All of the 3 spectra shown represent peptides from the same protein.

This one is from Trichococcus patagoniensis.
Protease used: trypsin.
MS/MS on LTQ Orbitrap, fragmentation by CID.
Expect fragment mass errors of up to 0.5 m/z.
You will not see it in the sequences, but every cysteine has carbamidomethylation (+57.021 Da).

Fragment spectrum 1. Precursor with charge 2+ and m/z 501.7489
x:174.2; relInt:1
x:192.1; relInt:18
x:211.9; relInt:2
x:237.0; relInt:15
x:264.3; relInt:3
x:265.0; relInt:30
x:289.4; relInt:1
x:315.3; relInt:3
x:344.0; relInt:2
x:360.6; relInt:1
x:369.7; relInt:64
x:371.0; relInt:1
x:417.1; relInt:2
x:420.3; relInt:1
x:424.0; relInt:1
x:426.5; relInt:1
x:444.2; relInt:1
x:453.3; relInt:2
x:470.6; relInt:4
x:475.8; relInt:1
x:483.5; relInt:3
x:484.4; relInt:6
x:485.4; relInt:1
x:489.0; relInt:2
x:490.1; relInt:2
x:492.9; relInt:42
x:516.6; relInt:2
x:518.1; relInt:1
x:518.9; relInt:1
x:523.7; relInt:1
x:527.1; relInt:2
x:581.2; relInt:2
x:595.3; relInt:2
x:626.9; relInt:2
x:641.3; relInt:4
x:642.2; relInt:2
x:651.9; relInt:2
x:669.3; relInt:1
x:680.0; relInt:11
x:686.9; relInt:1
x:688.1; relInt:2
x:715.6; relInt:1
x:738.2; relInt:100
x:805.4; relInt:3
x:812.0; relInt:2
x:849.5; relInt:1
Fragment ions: [(237.0, "a2"), (264.3, "y5(2+)"), (265.0, "b2"), (315.3, "y3"), (369.7, "y7(2+)"), (492.9, "prec-H2O(2+)"), (641.3, "y6"), (642.2, "y6 M+1"), (738.2, "y7")]
ID: YTPNPDAPK [0.98]

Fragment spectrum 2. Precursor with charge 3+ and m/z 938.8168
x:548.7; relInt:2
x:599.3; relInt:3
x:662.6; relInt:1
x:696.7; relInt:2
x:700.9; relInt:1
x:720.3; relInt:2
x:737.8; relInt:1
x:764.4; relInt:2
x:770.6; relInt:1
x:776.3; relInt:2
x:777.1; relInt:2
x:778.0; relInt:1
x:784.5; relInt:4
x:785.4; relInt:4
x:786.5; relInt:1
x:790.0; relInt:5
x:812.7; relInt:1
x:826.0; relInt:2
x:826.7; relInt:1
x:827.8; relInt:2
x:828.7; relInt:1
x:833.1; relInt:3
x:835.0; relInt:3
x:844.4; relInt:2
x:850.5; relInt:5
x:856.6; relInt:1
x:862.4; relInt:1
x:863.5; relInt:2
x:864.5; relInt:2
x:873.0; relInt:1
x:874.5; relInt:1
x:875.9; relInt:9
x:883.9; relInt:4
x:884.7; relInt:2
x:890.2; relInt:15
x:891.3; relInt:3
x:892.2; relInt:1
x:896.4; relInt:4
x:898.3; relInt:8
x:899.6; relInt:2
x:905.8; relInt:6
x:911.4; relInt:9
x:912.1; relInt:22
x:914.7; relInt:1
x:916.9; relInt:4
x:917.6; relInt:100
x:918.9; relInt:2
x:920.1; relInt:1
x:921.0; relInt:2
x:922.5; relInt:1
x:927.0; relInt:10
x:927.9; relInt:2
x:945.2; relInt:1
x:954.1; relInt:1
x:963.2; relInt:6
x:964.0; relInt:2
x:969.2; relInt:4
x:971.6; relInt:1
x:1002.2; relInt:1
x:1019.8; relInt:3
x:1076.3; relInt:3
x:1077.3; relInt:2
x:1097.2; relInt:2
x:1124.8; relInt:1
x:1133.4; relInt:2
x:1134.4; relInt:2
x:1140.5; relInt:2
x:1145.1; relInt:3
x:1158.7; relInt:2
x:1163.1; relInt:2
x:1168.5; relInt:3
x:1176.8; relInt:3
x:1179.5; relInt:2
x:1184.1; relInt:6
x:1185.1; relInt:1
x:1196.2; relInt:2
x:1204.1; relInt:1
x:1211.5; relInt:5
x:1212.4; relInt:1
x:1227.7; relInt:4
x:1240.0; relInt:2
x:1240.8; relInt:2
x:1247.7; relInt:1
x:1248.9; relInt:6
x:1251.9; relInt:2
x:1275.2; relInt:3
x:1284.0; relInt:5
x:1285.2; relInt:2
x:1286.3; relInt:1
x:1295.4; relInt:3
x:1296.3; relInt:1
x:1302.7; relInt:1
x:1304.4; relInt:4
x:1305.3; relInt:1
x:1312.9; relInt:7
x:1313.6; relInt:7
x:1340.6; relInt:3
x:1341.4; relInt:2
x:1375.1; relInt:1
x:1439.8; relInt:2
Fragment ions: [(599.3, "y5"), (777.1, "b6"), (778.0, "b6 M+1"), (785.4, "y6"), (786.5, "y6 M+1"), (835.0, "y14(2+)"), (875.9, "y22(3+)"), (890.2, "b7"), (891.3, "b7 M+1"), (898.3, "y7"), (1133.4, "y19(2+)"), (1184.1, "y20(2+)"), (1211.5, "y10"), (1212.4, "y10 M+1"), (1284.0, "b21(2+)"), (1340.6, "y11"), (1341.4, "y11 M+1"), (1439.8, "y12")]
ID: [Acetyl]-M[Oxidation]EETNNIKQTKVENQALWHTLTK [0.99]

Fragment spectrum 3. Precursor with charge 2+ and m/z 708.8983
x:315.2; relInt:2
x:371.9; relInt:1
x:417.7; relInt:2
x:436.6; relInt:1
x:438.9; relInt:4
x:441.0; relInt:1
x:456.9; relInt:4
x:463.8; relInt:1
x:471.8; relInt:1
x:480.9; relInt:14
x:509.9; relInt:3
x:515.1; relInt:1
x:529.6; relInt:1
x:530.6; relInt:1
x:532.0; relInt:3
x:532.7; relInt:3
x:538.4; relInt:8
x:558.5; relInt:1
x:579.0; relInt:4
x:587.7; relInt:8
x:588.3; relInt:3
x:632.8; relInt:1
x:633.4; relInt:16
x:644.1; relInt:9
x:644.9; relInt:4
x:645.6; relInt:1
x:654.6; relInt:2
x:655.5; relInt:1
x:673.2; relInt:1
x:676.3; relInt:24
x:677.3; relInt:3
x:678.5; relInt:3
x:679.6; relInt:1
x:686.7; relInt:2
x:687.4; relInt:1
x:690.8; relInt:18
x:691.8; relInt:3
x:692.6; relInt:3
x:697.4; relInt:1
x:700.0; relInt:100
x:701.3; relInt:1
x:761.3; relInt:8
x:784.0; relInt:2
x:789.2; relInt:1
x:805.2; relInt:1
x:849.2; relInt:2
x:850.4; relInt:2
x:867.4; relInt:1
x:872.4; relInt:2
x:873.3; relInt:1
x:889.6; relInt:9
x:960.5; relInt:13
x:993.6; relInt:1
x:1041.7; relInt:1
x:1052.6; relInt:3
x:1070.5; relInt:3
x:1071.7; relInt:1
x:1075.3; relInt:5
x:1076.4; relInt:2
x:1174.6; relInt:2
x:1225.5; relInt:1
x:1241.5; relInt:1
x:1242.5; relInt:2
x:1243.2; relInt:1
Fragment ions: [(438.9, "b4-H2O"), (480.9, "y9(2+)"), (532.0, "y5"), (538.4, "y10(2+)"), (587.7, "y11(2+)"), (633.4, "y6"), (644.1, "y12(2+)"), (700.0, "prec-H2O(2+)"), (761.3, "y7"), (872.4, "y8-NH3"), (873.3, "y8-NH3 M+1"), (889.6, "y8"), (960.5, "y9"), (1052.6, "b10-H2O"), (1070.5, "b10"), (1075.3, "y10"), (1076.4, "y10 M+1"), (1174.6, "y11"), (1242.5, "b12")]
ID: ELVDAQKTGKTAR [0.99]

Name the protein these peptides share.
Putative membrane-anchored protein (C8U37_1138, A0A2T5III2).

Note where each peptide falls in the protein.
MEETNNIKQTKVENQALWHTLTK (1-23), ELVDAQKTGKTAR (56-68), YTPNPDAPK (152-160).

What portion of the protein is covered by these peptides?
20% (45 of 228 residues).